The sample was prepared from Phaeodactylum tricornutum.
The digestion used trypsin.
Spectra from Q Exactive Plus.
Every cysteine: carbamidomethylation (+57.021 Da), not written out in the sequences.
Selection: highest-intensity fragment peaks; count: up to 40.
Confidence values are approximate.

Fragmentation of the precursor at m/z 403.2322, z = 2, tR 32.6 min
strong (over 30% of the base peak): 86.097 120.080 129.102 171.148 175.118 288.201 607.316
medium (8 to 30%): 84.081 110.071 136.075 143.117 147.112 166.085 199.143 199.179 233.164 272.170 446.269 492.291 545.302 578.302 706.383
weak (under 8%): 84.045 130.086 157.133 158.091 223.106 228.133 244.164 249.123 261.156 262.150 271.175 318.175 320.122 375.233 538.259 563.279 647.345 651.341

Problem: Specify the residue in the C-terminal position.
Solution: Arginine (R).

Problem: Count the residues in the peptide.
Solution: A total of 7 residues.

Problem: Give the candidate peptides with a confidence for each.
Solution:
#1 VVDGFIR - 98%

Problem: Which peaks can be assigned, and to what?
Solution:
175.12 → y1
288.20 → y2
492.29 → y4
607.32 → y5
706.38 → y6
199.14 → b2
158.09 → y1-NH3
271.18 → y2-NH3
171.15 → a2
233.16 → int(FI-CO)
261.16 → int(FI)
320.12 → int(DGF)
86.10 → immonium L/I
120.08 → immonium F
Probably mixed in: LSHAEILALSR (3+), giving y2 262.15, y3 375.23, y4 446.27, b5 538.26, b6 651.34